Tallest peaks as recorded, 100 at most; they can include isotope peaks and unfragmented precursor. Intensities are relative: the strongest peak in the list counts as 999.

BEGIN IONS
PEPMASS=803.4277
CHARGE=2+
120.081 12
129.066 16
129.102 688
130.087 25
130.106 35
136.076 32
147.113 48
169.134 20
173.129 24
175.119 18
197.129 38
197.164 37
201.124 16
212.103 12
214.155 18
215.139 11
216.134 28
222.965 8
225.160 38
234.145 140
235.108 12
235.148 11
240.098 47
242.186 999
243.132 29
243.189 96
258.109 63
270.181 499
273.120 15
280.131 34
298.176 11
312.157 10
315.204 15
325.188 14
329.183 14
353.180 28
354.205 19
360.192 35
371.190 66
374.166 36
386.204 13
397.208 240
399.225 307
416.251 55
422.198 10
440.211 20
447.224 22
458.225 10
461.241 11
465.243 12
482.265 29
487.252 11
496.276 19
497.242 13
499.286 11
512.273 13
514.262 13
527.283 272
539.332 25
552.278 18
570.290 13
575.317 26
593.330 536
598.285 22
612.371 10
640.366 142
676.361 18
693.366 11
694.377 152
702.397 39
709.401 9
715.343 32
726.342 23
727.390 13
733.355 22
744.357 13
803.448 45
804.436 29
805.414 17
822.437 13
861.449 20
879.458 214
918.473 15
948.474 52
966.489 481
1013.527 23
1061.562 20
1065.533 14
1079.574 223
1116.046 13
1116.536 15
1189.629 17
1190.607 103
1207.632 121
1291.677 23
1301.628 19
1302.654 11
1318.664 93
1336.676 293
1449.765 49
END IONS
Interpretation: [Carbamidomethyl]-VLEQLSGQTPVYSK
Confidence: fairly high
Chemical formula: C71H116N18O24 | Precursor error: -0.1 ppm | Backbone bonds with an ion: 13 of 13 | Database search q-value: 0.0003 | From protein: 60S ribosomal protein L11 (BJF96_g10128, A0A2J8D583) | Location: 36-49 | Organism: Verticillium dahliae | Order not fixed by the main ion series: none
Identified fragments:
m/z 129.102: a1
m/z 130.087: y1-NH3
m/z 130.106: a1 iso1
m/z 136.076: Imm-Y
m/z 147.113: y1
m/z 169.134: internal PV-CO
m/z 173.129: internal LS-CO
m/z 197.129: internal PV
m/z 201.124: internal LS
m/z 215.139: internal LE-CO
m/z 216.134: y2-H2O
m/z 234.145: y2
m/z 235.148: y2 iso1
m/z 240.098: internal EQ-H2O
m/z 242.186: a2
m/z 243.132: internal LE
m/z 243.189: a2 iso1
m/z 258.109: internal EQ
m/z 270.181: b2
m/z 273.120: internal SGQ
m/z 298.176: internal TPV
m/z 329.183: internal QLS
m/z 353.180: internal LEQ-H2O
m/z 360.192: internal PVY
m/z 371.190: internal LEQ
m/z 374.166: internal SGQT
m/z 386.204: internal QLSG
m/z 397.208: y3
m/z 399.225: b3
m/z 447.224: internal PVYS
m/z 458.225: internal EQLS
m/z 461.241: internal TPVY
m/z 496.276: y4
m/z 499.286: a4
m/z 527.283: b4
m/z 575.317: y5-H2O
m/z 593.330: y5
m/z 612.371: a5
m/z 640.366: b5
m/z 676.361: y6-H2O
m/z 694.377: y6
m/z 805.414: y7-NH3
m/z 822.437: y7
m/z 861.449: y8-H2O
m/z 879.458: y8
m/z 948.474: y9-H2O
m/z 966.489: y9
m/z 1013.527: b9
m/z 1061.562: y10-H2O
m/z 1079.574: y10
m/z 1189.629: y11-H2O
m/z 1190.607: y11-NH3
m/z 1207.632: y11
m/z 1318.664: y12-H2O
m/z 1336.676: y12
m/z 1449.765: y13

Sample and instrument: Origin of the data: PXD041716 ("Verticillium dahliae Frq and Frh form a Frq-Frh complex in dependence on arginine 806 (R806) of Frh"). Sampled organism(s): Verticillium dahliae JR2. The sample: strain: JR2; material: mycelium; medium: simulated xylem medium; time: 2 days; extract: GFP pull-down eluate. The protease here was trypsin. The instrument in this experiment was Q Exactive HF. The software merged each recognised isotope cluster into one peak at charge 1.